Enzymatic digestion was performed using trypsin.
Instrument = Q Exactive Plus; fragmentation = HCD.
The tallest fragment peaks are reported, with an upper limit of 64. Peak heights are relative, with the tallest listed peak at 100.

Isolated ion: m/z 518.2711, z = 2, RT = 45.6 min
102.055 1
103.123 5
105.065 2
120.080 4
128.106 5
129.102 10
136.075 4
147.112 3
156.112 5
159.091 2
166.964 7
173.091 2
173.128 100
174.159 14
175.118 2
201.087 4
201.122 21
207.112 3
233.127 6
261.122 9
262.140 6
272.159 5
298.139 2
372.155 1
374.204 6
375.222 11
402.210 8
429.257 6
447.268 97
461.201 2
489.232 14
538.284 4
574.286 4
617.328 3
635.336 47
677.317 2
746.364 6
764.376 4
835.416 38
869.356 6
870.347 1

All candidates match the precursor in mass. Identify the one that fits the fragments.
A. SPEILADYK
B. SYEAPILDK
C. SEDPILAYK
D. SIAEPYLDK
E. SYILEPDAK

Choose D, SIAEPYLDK.

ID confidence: almost certain, 99%
Peak assignments:
Imm-E	102.055
y1-18	129.102
Imm-Y	136.075
y1	147.112
int(AE-28)	173.091
a2	173.128
int(AE)	201.087
b2	201.122
int(PY-28)	233.127
int(PY)	261.122
y2	262.140
b3	272.159
int(AEP)	298.139
int(PYL)	374.204
y3	375.222
int(AEPY)	461.201
int(PYLD)	489.232
y4	538.284
y5-18	617.328
y5	635.336
y6-18	746.364
y6	764.376
y7	835.416